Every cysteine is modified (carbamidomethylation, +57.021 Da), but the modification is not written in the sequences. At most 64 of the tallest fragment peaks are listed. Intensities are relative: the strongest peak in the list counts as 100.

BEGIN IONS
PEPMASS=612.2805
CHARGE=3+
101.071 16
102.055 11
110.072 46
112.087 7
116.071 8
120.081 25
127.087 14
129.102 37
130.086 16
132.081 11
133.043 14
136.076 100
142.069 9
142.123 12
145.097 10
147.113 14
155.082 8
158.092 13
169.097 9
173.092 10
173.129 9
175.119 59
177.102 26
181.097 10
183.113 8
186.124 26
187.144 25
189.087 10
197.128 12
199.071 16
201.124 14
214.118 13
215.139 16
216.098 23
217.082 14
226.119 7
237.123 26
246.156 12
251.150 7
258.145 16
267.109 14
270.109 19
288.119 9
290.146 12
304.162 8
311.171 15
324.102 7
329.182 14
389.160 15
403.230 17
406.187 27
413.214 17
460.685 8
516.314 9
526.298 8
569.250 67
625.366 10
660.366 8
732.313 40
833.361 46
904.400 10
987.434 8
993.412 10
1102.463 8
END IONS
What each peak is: imm R-NH3 (112.087), imm C(cam) (133.043), imm Y (136.076), int. TA-CO (145.097), int. TA-H2O (155.082), y1-NH3 (158.092), int. TA (173.092), y1 (175.119), int. NV-CO (186.124), a2 (187.144), int. DT-CO (189.087), b2-H2O (197.128), int. DT-H2O (199.071), int. NV (214.118), b2 (215.139), int. TN (216.098), int. DT (217.082), y2 (246.156), int. DTA-H2O (270.109), int. DTA (288.119), b3-H2O (311.171), int. YC (324.102), b3 (329.182), y3-NH3 (389.160), y3 (406.187), y4 (569.250), y5 (732.313), y6 (833.361), y7 (904.400), y8-H2O (987.434), y9-H2O (1102.463)
Best candidate: ITNVDTADTATYYCAR
Confidence: very strong
Other contenders: none found
Elemental formula: C77H119N21O29S; Monoisotopic mass: 1833.8203 Da; Matched intensity: 59%; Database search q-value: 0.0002; Measured neutral mass: 1833.820 Da

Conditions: Origin (species): Rattus norvegicus. Sample details: method: nanoLC-MS/MS, data-dependent acquisition, label-free. The protease here was trypsin.